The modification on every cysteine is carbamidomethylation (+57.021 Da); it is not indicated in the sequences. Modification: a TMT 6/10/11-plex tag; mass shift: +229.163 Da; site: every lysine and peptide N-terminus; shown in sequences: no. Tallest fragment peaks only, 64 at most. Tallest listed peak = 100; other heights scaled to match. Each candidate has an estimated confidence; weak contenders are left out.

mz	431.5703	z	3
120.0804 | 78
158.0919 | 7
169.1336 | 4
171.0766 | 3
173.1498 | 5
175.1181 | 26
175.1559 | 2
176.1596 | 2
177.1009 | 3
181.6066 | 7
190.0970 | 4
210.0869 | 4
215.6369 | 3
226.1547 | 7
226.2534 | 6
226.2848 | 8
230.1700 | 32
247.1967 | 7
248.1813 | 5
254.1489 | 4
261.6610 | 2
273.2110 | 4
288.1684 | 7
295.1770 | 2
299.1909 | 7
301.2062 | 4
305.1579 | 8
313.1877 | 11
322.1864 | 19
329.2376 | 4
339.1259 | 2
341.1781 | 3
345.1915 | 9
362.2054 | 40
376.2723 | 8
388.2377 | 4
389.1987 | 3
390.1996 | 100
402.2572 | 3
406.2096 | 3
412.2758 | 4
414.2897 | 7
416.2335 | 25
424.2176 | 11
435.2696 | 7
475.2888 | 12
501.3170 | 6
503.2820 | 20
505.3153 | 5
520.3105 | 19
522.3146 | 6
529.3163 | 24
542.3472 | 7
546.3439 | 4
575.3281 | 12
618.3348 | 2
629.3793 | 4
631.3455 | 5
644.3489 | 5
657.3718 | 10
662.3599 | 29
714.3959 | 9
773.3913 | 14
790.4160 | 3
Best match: CLQSGT[-18.0106]LFR (more likely than not); alternatively CLQS[-18.0106]GTLFR (less likely)
Protein match: Calpain-1 catalytic subunit (CAPN1, P07384)
Protein positions: 49-57
Measured neutral mass: 1291.689 Da
Peaks accounted for (top candidate): 390.1996 b1+, 120.0804 immonium F, 362.2054 a1+, 230.1700 cleaved tag, 662.3599 y6+, 175.1181 y1+, 503.2820 b2+, 322.1864 y2+, 773.3913 y7-NH3+, 475.2888 a2+, 575.3281 y5+, 305.1579 y2-NH3+, 435.2696 y3+, 158.0919 y1-NH3+, 288.1684 y5++, 644.3489 y6-H2O+, 631.3455 b3+, 254.1489 int(GT[-18.0106]L), 790.4160 y7+, 341.1781 int(SGT[-18.0106]L)

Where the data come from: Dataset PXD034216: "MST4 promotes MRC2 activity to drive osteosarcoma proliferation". This one is from Homo sapiens. Recorded for this sample: strain: SaOS-2; material: osteosarcoma cells; tmt mix: MST4 overexpression and empty vector control, three replicates each. The proteins had been digested by trypsin. Instrument and fragmentation method: Orbitrap Fusion, HCD.